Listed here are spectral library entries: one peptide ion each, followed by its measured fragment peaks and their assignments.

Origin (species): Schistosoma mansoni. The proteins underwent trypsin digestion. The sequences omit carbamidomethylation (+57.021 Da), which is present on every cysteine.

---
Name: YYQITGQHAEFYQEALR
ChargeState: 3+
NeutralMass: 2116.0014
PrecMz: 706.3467
masses: [147.1125, 173.1285, 175.1186, 185.1647, 197.1282, 199.1803, 201.1229, 205.0972, 209.1037, 214.0818, 214.1545, 215.1390, 225.1230, 242.1492, 287.1337, 292.1289, 296.1516, 299.1386, 317.1755, 324.1456, 359.2389, 398.1688, 425.1657, 448.2155, 466.2803, 488.2848, 511.2510, 561.2349, 610.2977, 614.3115, 616.3462, 621.3367, 675.3404, 721.2624, 723.3840, 727.3967, 775.3737, 779.4030, 788.4294, 820.3346, 831.4783, 840.4784, 901.5120, 919.4111, 926.4723, 928.5237, 955.5012, 1042.5682, 1055.5177, 1070.5328, 1086.5872, 1091.4968, 1126.5513, 1170.6375, 1201.6104, 1202.5936, 1220.5580, 1263.6144, 1291.5916, 1298.6610, 1531.7266, 1550.7285, 1755.8408, 1773.8589]
heights: [15, 14, 45, 10, 16, 14, 15, 10, 13, 11, 16, 10, 10, 29, 10, 20, 17, 64, 13, 14, 11, 13, 14, 14, 17, 16, 10, 20, 13, 17, 13, 12, 24, 14, 11, 14, 14, 26, 35, 15, 22, 11, 25, 12, 36, 52, 16, 17, 62, 28, 14, 12, 100, 16, 20, 26, 17, 86, 17, 24, 9, 19, 14, 30]
label: [null, null, "y1", null, null, null, null, null, null, null, null, null, null, null, "int TGQ", null, null, "a2", null, null, "y3", null, null, null, null, "y4", null, null, null, null, "y5", null, null, null, null, null, "y13++", "y6", null, null, null, null, null, null, "y7", null, null, null, "y8", null, null, null, "y9", null, null, null, null, "y10", null, null, "y13-H2O", null, null, "y15-NH3"]
How sure: high